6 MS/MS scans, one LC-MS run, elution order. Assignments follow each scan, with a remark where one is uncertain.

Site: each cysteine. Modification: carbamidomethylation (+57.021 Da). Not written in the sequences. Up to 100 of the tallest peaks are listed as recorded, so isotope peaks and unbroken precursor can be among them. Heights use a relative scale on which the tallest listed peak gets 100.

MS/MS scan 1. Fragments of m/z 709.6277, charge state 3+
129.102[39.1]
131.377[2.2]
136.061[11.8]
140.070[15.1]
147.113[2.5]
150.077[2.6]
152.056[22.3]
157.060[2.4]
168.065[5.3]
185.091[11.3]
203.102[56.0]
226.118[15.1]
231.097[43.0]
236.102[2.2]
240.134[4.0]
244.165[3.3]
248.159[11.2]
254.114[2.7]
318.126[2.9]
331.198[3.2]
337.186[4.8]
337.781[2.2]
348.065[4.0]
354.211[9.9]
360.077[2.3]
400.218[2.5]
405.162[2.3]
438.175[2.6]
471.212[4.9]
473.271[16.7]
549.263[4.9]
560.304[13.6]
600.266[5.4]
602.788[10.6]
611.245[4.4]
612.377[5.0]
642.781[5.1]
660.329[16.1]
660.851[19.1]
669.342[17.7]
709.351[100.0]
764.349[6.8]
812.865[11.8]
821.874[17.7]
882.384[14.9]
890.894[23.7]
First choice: TESSPSEASQHS[+79.9663]MQSPQKT
Confidence in the match: low, 40%
Other candidates: TESSPSEASQHSMQS[+79.9663]PQKT (very low, 15%); TESSPSEAS[+79.9663]QHSMQSPQKT (very low, 15%); TESSPS[+79.9663]EASQHSMQSPQKT (very low, 15%); none of these (very low, 15%)
Protein match: Sex comb on midleg-like protein 2 (SCML2, Q9UQR0) | Protein positions: 253-271
Assignments (best match): 203.102 [a2], 231.097 [b2], 248.159 [y2], 318.126 [b3], 354.211 [internal PQK], 405.162 [b4], 473.271 [y4], 560.304 [y5], 764.349 [y14-H3PO4^2], 812.865 [y15-H3PO4^2]

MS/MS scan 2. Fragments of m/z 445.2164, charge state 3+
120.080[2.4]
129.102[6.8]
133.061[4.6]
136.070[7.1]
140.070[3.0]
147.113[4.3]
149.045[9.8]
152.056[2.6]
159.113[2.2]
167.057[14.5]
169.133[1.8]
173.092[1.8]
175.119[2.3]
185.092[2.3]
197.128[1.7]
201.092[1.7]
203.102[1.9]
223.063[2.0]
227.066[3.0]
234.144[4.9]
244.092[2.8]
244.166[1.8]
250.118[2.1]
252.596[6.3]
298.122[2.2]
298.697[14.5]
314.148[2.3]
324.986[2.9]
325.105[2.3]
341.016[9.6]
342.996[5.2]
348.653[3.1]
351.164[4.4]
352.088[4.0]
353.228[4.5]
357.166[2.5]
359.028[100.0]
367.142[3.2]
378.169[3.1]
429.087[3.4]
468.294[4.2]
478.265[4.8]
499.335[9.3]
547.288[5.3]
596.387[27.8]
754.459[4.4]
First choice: PSS[+79.9663]PMSAPVRPK
Confidence in the match: high, 95%
PTMs: phosphorylation on S3 | Mass error: +0.9 ppm | Matched intensity: 27% | Cleavages seen: 7 of 11 | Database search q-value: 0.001 | Protein match: 5'-AMP-activated protein kinase subunit gamma-2 (PRKAG2, Q9UGJ0) | Protein positions: 85-96 | Order not fixed by the main ion series: P1-S2, P4-M5, S6-A7, V9-R10
Assignments: 129.102 [y1-H2O], 147.113 [y1], 185.092 [b2], 244.166 [y2], 298.697 [y5^2], 351.164 [b4-H3PO4], 352.088 [b3], 353.228 [internal PVR], 499.335 [y4], 596.387 [y5], 754.459 [y7]

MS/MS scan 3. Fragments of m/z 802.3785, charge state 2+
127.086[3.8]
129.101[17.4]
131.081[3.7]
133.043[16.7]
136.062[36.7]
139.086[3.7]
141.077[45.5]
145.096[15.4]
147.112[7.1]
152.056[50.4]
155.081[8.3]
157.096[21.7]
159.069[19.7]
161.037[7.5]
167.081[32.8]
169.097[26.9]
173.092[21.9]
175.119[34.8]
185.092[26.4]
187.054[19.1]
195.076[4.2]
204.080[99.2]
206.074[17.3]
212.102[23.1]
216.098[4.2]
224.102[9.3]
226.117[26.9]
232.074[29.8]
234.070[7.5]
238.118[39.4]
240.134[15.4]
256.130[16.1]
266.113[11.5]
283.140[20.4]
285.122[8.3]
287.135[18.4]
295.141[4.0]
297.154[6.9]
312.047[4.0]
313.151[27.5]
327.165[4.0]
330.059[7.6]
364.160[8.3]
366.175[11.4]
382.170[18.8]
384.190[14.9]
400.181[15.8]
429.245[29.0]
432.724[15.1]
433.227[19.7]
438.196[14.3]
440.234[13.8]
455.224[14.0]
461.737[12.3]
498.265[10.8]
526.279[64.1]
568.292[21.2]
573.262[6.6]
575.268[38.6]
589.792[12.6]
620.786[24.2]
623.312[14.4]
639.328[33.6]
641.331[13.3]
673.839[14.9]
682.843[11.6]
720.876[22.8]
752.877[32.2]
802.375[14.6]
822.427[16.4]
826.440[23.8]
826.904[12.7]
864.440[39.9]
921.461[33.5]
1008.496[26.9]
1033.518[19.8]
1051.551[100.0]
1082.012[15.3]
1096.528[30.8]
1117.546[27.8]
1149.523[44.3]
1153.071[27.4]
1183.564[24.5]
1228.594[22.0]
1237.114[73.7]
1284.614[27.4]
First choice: TANPAPQSQLS[+79.9663]PNAK
Confidence in the match: high, 95%
Other candidates: TANPAPQS[+79.9663]QLSPNAK (very low, 5%)
PTMs: phosphorylation on S11 | Mass error: +1.3 ppm | Matched intensity: 29% | Cleavages seen: 7 of 14 | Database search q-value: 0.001 | Protein match: Protein Tob2 (TOB2, Q14106) | Protein positions: 244-258 | Cleavage: one end was not made by the enzyme | Order not fixed by the main ion series: T1-A2, P6-L10, P12-A14
Assignments (best match): 129.101 [y1-H2O], 145.096 [a2], 147.112 [y1], 155.081 [b2-H2O], 173.092 [b2], 283.140 [internal ANP], 287.135 [b3], 295.141 [internal PQS-H2O], 297.154 [internal APQ], 313.151 [internal PQS], 366.175 [b4-H2O], 384.190 [b4], 429.245 [y4], 438.196 [b5-NH3], 455.224 [b5], 498.265 [y5-H3PO4], 526.279 [y10-H3PO4^2], 575.268 [y10^2], 802.375 [p^2], 826.440 [y8-H3PO4], 1008.496 [b10], 1051.551 [y10-H3PO4], 1149.523 [y10]

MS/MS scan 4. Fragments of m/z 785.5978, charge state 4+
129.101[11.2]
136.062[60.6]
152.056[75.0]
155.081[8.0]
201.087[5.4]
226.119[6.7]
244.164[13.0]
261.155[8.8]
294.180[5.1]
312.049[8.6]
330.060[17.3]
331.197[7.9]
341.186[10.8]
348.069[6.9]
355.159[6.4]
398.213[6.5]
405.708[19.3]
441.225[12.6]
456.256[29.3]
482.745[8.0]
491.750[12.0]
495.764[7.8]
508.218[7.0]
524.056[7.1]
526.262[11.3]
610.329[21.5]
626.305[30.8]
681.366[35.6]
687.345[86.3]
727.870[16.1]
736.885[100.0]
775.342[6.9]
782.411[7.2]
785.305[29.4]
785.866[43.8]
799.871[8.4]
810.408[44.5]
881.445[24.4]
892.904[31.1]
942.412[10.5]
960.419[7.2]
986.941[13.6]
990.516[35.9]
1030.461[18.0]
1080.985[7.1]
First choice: RVAEPGAEATSSTGEES[+79.9663]GSEHPPAVPMHNK
Confidence in the match: low, 45%
Other candidates: RVAEPGAEATSSTGEESGS[+79.9663]EHPPAVPMHNK (low, 40%); none of these (very low, 15%)
Protein match: Ribosomal RNA processing protein 1 homolog B (RRP1B, Q14684) | Protein positions: 442-471
Assignments (best match): 129.101 [y1-H2O], 155.081 [internal PG], 201.087 [internal AE], 226.119 [internal PGA], 261.155 [y2], 341.186 [b7^2], 355.159 [internal AEPG], 398.213 [y3], 405.708 [b8^2], 441.225 [b9^2], 456.256 [b4], 482.745 [b10-H2O^2], 491.750 [b10^2], 495.764 [y9^2], 526.262 [b11-H2O^2], 610.329 [b6], 626.305 [y5], 681.366 [b7], 782.411 [a8], 799.871 [y15-H3PO4^2], 810.408 [b8], 881.445 [b9], 892.904 [y17-H3PO4^2], 960.419 [b28^3], 986.941 [y19-H3PO4^2], 990.516 [y9], 1030.461 [y20-H3PO4^2], 1080.985 [y21-H3PO4^2]

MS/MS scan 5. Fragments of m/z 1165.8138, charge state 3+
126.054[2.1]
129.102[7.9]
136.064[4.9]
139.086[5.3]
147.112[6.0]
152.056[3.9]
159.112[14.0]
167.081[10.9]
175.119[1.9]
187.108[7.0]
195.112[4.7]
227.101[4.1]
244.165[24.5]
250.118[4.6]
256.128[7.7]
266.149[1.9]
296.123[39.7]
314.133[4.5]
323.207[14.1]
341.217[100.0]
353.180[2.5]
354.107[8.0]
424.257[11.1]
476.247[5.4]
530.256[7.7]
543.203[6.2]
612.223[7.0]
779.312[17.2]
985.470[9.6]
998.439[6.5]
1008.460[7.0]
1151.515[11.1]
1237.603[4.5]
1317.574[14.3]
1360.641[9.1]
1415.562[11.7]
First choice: SVS[+79.9663]PESNDSISEELNHFKPIVCS[+79.9663]PCT[+79.9663]PPK
Confidence in the match: moderate, 80%
Other candidates: none of these (very low, 20%)
Assignments: 129.102 [y1-H2O], 147.112 [y1], 159.112 [a2], 187.108 [b2], 195.112 [internal PP], 227.101 [internal PE], 244.165 [y2], 256.128 [b3-H3PO4], 296.123 [internal PES-H2O], 314.133 [internal PES], 323.207 [y3-H2O], 341.217 [y3], 353.180 [b4-H3PO4], 354.107 [b3], 424.257 [y4-H3PO4], 543.203 [internal PESND], 779.312 [y6], 998.439 [b10-H3PO4], 1151.515 [y19-H3PO4^2], 1317.574 [y11-H3PO4]

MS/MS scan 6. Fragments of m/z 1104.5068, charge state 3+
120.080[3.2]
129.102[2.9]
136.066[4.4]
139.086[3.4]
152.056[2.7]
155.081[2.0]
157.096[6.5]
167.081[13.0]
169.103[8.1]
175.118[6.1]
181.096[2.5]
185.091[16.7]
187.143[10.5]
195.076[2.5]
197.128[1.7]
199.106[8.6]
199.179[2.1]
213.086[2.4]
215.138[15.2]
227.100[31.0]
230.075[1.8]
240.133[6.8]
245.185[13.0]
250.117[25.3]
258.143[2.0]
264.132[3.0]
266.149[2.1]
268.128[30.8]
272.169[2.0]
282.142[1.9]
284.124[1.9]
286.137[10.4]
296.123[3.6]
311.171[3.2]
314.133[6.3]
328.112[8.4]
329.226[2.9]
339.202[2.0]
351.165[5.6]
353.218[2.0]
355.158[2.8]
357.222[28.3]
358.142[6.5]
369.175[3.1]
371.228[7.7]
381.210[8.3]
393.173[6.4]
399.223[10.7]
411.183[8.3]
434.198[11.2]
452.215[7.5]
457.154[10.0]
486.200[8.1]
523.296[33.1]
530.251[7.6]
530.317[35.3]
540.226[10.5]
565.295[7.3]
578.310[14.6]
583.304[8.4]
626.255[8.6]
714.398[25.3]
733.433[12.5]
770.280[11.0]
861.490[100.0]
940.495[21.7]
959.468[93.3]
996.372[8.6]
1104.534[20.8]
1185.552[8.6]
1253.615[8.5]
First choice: SRIPS[+79.9663]PLQPEMQGTPDDEPSEPEPSPSTLI
Confidence in the match: high, 85%
Other candidates: none of these (very low, 15%)
PTMs: phosphorylation on S5 | Mass error: +1.0 ppm | Matched intensity: 76% | Cleavages seen: 8 of 29 | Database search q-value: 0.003 | Protein match: Protein lin-37 homolog (LIN37, Q96GY3) | Protein positions: 178-207 | Cleavage: one end was not made by the enzyme | Order not fixed by the main ion series: S1-I3, P4-Q8, P9-E10, M11-E18, P19-E21, P22-E23, P24-S25, P26-T28
Assignments: 157.096 [internal PS-CO], 167.081 [internal PS-H2O], 181.096 [internal TP-H2O], 185.091 [internal PS], 187.143 [internal TL-CO], 197.128 [internal TL-H2O], 199.106 [internal TP], 213.086 [internal PD], 215.138 [internal TL], 227.100 [internal PE], 245.185 [y2], 264.132 [internal PSP-H2O], 268.128 [internal PST-H2O], 282.142 [internal PSP], 286.137 [internal PST], 296.123 [internal TPD-H2O], 314.133 [internal TPD], 328.112 [internal PDD], 329.226 [a3], 339.202 [internal PLQ], 355.158 [internal QPE], 357.222 [b3], 358.142 [internal PEM], 369.175 [internal PSPS], 399.223 [internal PSTL], 411.183 [internal PSEP], 457.154 [internal PDDE], 486.200 [internal QPEM], 523.296 [b5-H3PO4], 530.317 [y5], 540.226 [internal PSEPE], 565.295 [internal PLQPE], 583.304 [internal PSPSTL], 714.398 [y7], 733.433 [b7-H3PO4], 861.490 [b8-H3PO4], 940.495 [y9], 959.468 [b8], 1185.552 [b10], 1253.615 [y12]

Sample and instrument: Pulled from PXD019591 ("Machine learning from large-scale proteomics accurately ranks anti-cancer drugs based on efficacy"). The material is from Homo sapiens. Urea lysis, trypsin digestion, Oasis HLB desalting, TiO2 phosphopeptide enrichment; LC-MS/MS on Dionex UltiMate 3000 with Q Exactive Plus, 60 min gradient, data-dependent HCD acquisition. Experimental condition: material: cancer cell line. The proteins underwent trypsin digestion. The instrument in this experiment was Q Exactive Plus.